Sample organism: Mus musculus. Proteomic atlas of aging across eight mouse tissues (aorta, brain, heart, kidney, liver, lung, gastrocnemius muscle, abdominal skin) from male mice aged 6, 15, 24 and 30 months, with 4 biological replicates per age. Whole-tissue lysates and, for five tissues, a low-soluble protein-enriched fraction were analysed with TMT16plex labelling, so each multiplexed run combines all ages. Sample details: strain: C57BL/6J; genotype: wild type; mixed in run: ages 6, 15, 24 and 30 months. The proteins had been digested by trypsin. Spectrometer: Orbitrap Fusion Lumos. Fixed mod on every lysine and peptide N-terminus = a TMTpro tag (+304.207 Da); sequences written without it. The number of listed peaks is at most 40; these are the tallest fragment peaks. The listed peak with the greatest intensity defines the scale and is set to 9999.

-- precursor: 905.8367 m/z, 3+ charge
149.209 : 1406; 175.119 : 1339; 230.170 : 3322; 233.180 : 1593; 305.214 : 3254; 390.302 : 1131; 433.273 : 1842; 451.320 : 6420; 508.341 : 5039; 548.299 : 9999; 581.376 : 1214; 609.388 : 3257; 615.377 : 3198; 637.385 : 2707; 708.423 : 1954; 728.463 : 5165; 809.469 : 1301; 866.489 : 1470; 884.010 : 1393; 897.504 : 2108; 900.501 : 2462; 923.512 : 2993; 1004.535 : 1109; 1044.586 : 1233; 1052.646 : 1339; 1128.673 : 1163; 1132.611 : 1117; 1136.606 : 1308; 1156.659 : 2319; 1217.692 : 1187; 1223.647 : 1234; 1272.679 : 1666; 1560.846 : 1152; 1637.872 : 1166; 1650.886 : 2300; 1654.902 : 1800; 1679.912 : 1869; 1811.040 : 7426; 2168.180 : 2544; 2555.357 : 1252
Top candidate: QDPIRELPGPGSQLGGTAGEK
Chance of being right: 98%
Competing matches: nothing close
Molecular formula: C105[13C]14H197N29[15N]4O38
Calculated monoisotopic mass: 2714.4848 Da
Mass error: +1.3 ppm
Backbone bonds with an ion: 10 of 20
Precursor neutral mass: 2714.488 Da
Peaks accounted for:
305.214 → tag ion
433.273 → b1
451.320 → y1
548.299 → b2
637.385 → y3
708.423 → y4
809.469 → y5
866.489 → y6
897.504 → b5-17
923.512 → y7
1004.535 → b17^2
1128.673 → a7
1156.659 → b7
1654.902 → y15-18
1679.912 → b13
2168.180 → y19